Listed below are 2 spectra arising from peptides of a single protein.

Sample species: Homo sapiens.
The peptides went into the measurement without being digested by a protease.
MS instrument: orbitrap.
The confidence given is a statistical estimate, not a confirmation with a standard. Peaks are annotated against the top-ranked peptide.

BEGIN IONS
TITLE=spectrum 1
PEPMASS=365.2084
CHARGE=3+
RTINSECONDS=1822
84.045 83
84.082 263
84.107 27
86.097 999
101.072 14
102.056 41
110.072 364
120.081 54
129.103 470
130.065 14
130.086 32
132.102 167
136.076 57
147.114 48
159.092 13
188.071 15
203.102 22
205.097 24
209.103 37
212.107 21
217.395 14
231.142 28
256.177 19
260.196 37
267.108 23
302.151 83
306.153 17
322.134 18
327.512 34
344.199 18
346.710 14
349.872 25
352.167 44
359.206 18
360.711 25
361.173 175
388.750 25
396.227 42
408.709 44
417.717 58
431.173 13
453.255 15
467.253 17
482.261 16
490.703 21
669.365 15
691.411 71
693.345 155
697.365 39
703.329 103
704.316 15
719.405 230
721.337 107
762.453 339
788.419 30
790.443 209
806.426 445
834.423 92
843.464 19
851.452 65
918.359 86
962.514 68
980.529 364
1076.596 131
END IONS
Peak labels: 132.102 -> y1 +I | 260.196 -> y2 +K | 267.108 -> b2 +HE | 212.107 -> b3 2+ +R | 721.337 -> b6 +PNS | 361.173 -> b6 2+ | 834.423 -> b7 +I | 417.717 -> b7 2+ | 962.514 -> b8 +K | 203.102 -> b3-H2O 2+ | 703.329 -> b6-H2O | 704.316 -> b6-NH3 | 352.167 -> b6-H2O 2+ | 408.709 -> b7-H2O 2+ | 693.345 -> a6 | 806.426 -> a7 | 359.206 -> precursor-H2O 3+ | 84.045 -> imm. E-H2O | 84.082 -> imm. K-NH3 | 86.097 -> imm. L/I | 102.056 -> imm. E | 110.072 -> imm. H
Call: HERPNSIKI
P(correct): 99%

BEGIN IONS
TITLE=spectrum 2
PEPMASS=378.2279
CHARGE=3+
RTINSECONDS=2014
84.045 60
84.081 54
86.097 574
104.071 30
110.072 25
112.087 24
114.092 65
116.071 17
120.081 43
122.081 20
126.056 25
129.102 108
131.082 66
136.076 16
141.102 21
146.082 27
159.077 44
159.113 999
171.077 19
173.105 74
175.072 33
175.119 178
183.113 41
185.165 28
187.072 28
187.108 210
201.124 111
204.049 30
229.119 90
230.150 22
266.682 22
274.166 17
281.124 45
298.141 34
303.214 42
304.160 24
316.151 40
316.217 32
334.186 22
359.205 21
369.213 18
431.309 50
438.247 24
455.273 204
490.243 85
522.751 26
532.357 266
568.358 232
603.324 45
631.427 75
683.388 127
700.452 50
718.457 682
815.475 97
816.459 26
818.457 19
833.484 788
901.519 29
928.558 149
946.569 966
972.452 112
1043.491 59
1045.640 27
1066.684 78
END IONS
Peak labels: 175.119 -> y1 +R | 303.214 -> y2 +K | 431.309 -> y3 +K | 532.357 -> y4 +T | 266.682 -> y4 2+ | 631.427 -> y5 +V | 316.217 -> y5 2+ | 718.457 -> y6 +S | 833.484 -> y7 +D | 946.569 -> y8 +I | 1045.640 -> y9 +V | 187.108 -> b2 +SV | 700.452 -> y6-H2O | 815.475 -> y7-H2O | 816.459 -> y7-NH3 | 928.558 -> y8-H2O | 159.113 -> a2 | 183.113 -> internal-VT-H2O | 201.124 -> internal-VT | 229.119 -> internal-ID | 230.150 -> internal-TK | 298.141 -> internal-IDS-H2O | 316.151 -> internal-IDS | 84.081 -> imm. K-NH3 | 86.097 -> imm. L/I | 112.087 -> imm. R-NH3
Call: SVIDSVTKKR
P(correct): 99%

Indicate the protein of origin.
Sacsin (SACS, Q9NZJ4).